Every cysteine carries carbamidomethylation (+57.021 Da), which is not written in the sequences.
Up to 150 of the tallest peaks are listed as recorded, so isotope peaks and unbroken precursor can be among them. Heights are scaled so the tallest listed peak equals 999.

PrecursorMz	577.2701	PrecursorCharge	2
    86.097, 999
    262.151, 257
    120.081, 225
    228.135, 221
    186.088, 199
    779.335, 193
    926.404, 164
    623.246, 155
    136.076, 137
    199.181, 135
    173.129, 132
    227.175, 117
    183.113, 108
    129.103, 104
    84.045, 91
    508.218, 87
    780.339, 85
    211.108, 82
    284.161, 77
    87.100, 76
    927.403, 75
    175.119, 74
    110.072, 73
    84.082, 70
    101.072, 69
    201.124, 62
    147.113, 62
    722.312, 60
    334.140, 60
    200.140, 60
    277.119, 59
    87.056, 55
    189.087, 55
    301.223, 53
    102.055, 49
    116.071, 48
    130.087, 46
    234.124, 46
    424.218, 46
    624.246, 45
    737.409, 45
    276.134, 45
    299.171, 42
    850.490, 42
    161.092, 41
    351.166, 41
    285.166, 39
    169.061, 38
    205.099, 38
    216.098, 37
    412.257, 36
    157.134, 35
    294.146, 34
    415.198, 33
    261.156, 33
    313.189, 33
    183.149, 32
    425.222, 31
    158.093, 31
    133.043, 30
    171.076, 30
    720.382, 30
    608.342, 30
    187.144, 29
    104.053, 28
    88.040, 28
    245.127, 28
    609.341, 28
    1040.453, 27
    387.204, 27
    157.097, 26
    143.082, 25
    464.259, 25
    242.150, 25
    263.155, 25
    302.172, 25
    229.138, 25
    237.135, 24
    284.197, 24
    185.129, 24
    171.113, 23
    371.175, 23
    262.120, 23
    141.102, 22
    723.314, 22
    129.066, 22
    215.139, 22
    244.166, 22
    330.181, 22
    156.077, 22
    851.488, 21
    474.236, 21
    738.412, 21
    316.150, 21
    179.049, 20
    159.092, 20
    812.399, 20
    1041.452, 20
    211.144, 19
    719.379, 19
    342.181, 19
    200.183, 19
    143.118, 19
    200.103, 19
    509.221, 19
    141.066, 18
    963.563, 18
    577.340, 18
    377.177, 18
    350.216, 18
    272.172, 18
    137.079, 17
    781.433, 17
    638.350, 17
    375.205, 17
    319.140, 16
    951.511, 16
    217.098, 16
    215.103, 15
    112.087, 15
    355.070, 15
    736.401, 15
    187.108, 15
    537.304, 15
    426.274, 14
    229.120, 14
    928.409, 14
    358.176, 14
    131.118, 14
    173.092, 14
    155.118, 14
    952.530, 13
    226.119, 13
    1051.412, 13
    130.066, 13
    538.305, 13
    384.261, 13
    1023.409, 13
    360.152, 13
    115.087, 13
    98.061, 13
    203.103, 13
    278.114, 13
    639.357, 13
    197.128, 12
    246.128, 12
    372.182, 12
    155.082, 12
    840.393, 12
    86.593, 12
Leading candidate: LNFGVDMDSR (0.99)
PTMs: none
Chemical formula: C48H76N14O17S
Theoretical neutral mass: 1152.5234 Da
Mass error: +2.0 ppm
Share of listed intensity explained: 49%
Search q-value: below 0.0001
Observed mass: 1152.526 Da
Order not shown by the fragments: none
What each peak is: 86.097 = Imm-L/I; 262.151 = y2; 120.081 = Imm-F; 228.135 = b2; 779.335 = y7; 926.404 = y8; 623.246 = y5; 129.103 = GV-CO internal; 508.218 = y4; 780.339 = y7 isotope; 211.108 = b2-NH3; 87.100 = Imm-L/I isotope; 927.403 = y8 isotope; 175.119 = y1; 722.312 = y6; 200.140 = a2; 87.056 = Imm-N; 234.124 = NF-CO internal; 624.246 = y5 isotope; 205.099 = FG internal; 415.198 = b4-NH3; 158.093 = y1-NH3; 104.053 = Imm-M; 88.040 = Imm-D; 245.127 = y2-NH3; 1040.453 = y9; 157.097 = GV internal; 263.155 = y2 isotope; 229.138 = b2 isotope; 262.120 = NF internal; 723.314 = y6 isotope; 1041.452 = y9 isotope; 509.221 = y4 isotope; 377.177 = y3; 375.205 = b3; 319.140 = NFG internal; 215.103 = VD internal; 112.087 = Imm-R-NH3; 187.108 = VD-CO internal; 928.409 = y8 2nd isotope; 358.176 = b3-NH3; 360.152 = y3-NH3
Likely co-fragmented peptide: STIIQAIYNK, charge 2, m/z 575.83; its peaks: 147.113 = y1; 189.087 = b2; 261.156 = y2; 302.172 = b3; 424.218 = y3; 537.304 = y4; 608.342 = y5; 736.401 = y6

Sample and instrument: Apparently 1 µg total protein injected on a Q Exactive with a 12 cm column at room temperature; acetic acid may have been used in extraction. Enzyme used for proteolysis: trypsin. Fragmentation technique: HCD.